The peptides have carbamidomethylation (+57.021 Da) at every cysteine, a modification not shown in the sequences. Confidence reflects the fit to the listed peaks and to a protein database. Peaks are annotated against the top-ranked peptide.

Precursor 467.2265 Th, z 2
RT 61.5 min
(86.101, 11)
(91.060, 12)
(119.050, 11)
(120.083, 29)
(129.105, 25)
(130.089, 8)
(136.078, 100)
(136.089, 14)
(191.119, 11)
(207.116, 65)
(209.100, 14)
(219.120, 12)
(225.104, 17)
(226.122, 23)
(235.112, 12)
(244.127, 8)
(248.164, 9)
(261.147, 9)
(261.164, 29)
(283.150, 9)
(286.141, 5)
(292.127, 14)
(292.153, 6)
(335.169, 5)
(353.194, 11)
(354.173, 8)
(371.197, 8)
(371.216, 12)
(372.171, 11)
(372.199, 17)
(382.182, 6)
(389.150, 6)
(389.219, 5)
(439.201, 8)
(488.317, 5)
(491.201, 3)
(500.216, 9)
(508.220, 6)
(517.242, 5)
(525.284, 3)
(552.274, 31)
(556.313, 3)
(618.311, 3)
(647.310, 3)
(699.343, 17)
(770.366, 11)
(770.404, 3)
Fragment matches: y2 +NK (261.164) | y3 +Q (389.219) | y4 +Y (552.274) | y5 +F (699.343) | y6 +A (770.404) | b2 +YA (235.112) | b3 +F (382.182) | y1-18 (129.105) | y1-17 (130.089) | y2-17 (244.127) | y3-17 (372.199) | a2 (207.116) | int(FYQ) (439.201) | immonium F (120.083) | immonium Y (136.078)
Suggested sequence: YAFYQNK
Confidence: leaning, 80%

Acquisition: Recorded for this sample: organism: Helicobacter pylori. Enzyme: trypsin.